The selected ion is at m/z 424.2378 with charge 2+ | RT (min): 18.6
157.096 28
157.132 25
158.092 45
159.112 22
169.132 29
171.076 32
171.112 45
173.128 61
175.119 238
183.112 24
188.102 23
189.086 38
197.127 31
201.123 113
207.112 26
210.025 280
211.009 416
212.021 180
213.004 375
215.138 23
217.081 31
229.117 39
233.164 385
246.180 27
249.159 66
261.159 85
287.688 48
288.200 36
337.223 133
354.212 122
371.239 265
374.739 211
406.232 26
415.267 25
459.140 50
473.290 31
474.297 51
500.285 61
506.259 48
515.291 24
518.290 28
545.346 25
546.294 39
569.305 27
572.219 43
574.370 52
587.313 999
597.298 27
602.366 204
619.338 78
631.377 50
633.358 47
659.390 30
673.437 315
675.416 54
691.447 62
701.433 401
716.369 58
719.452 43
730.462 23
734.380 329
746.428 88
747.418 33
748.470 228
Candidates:
  LFSEPVR (99%)
Modifications: none; Mass error: +1.3 ppm; Precursor neutral mass: 846.461 Da; Order not fixed by the main ion series: P5-V6
Fragment ions: y1 (175.12) | y3 (371.24) | y4 (500.29) | y5 (587.31) | y6 (734.38) | b2 (261.16) | y1-NH3 (158.09) | y3-NH3 (354.21) | y5-H2O (569.31) | y6-H2O (716.37) | a2 (233.16)

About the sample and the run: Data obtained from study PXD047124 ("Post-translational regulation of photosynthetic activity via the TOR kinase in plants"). This sample is of Nicotiana benthamiana origin. Peptides were generated by digestion with trypsin. Data were collected with HCD fragmentation on Q Exactive.